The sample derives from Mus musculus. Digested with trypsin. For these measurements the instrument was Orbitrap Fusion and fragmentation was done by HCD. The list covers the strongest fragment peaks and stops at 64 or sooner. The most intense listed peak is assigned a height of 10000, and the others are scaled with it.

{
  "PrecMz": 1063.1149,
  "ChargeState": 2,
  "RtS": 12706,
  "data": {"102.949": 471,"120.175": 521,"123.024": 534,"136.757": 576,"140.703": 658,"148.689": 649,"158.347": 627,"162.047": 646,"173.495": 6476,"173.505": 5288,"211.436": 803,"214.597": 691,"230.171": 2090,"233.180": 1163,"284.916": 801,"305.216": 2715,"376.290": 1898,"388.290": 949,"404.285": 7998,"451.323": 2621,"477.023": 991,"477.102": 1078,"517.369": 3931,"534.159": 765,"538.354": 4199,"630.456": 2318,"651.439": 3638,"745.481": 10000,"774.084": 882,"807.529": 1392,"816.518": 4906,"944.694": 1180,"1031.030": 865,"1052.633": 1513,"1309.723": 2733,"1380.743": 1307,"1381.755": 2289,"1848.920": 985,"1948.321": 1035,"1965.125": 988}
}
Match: [TMTpro]-VLLDAPC[Carbamidomethyl]SGTGVISK[TMTpro]
Conf.: 99%
Mods: a TMTpro tag on the N-terminus, carbamidomethylation on C7 and a TMTpro tag on K15; Mass error: +2.0 ppm; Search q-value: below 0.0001; Measured neutral mass: 2124.215 Da; Stretches of unproven order: P6-C7, S8-T10, G11-V12
Annotation:
cleaved tag 305.216
a1 376.290
b1 404.285
y1 451.323
b2 517.369
y2 538.354
b3 630.456
y3 651.439
b4 745.481
y5 807.529
b5 816.518
y8 1052.633
y10 1309.723
y11 1380.743